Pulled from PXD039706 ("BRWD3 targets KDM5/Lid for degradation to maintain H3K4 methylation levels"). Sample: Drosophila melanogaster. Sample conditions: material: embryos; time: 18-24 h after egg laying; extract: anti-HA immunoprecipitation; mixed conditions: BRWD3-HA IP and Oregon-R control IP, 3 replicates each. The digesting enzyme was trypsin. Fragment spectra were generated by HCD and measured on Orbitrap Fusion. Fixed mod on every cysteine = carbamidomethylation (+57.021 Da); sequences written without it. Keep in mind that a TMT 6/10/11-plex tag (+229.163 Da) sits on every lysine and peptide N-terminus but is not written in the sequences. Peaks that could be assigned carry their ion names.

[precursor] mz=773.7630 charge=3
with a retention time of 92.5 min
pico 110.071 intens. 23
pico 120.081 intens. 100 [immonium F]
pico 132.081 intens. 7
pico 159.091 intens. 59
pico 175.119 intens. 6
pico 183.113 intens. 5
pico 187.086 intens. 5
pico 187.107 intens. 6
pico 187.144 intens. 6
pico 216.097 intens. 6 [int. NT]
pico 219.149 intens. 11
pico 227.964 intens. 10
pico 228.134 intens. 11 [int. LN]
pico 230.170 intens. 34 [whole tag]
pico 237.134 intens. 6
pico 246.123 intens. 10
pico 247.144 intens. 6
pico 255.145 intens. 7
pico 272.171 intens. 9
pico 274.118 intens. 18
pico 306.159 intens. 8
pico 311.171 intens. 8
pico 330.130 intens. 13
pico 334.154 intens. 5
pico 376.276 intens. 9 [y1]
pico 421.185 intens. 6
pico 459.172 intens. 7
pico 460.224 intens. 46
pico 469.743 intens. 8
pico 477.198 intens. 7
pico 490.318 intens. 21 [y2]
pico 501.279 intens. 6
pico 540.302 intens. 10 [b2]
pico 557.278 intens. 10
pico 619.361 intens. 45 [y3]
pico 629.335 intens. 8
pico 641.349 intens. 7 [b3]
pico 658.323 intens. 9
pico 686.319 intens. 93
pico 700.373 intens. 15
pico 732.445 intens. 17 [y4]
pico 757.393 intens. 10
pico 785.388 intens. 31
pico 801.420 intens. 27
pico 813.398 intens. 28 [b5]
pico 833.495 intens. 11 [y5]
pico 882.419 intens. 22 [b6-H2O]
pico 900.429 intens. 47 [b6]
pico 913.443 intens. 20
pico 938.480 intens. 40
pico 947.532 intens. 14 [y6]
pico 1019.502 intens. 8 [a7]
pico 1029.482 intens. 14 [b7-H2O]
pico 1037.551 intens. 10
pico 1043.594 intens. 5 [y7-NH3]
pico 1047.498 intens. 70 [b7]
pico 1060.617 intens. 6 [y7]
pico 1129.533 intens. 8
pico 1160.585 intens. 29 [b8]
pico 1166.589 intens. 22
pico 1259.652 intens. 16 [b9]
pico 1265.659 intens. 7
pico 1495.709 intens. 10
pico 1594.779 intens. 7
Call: FYTGDSFIVLNTIENK, probability 99%
Molecular formula: C102[13C]8H169N21[15N]2O31; Calculated monoisotopic mass: 2318.2564 Da; Share of listed intensity explained: 45%; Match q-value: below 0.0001; Taxon: Drosophila melanogaster; Measured neutral mass: 2318.267 Da